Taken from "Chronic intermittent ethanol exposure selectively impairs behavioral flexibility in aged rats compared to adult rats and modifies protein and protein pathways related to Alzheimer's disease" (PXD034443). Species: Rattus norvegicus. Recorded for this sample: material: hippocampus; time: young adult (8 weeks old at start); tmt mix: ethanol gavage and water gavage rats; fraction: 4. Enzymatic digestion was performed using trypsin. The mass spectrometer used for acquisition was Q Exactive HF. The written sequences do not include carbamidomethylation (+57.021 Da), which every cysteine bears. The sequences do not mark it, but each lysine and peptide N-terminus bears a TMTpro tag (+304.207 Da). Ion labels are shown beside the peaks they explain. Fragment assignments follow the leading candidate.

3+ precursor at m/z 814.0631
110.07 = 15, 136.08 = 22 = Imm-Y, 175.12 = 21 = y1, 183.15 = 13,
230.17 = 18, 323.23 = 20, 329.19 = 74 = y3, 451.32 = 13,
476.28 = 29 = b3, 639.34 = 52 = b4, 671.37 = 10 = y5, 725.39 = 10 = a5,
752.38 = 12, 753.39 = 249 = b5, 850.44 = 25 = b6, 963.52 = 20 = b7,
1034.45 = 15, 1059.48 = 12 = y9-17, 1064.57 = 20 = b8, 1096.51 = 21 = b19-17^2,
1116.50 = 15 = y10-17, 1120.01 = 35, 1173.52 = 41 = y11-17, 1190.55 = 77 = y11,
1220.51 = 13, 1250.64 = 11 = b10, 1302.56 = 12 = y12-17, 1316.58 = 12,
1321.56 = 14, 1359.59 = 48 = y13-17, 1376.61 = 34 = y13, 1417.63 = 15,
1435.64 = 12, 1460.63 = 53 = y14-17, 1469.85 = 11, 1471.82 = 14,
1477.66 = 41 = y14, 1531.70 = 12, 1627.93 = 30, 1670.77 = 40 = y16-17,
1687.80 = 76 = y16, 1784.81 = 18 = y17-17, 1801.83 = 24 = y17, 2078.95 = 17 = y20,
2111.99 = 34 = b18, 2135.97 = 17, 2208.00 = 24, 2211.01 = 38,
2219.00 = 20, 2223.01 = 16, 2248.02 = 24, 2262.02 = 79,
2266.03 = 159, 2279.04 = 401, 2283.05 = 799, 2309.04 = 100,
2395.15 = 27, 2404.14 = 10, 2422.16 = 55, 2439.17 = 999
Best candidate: GGGYNPLTGEGGGTCSWRPGR
P(correct): 99%
Modified residues: only the fixed ones | Monoisotopic mass: 2439.1674 Da | Bonds covered: 11 of 20 | Protein match: Selenoprotein S (Selenos, Q8VHV8) | Location: 161-181 | Species: Rattus norvegicus | Stretches of unproven order: G9-E10, G11-S16, W17-R18, P19-G20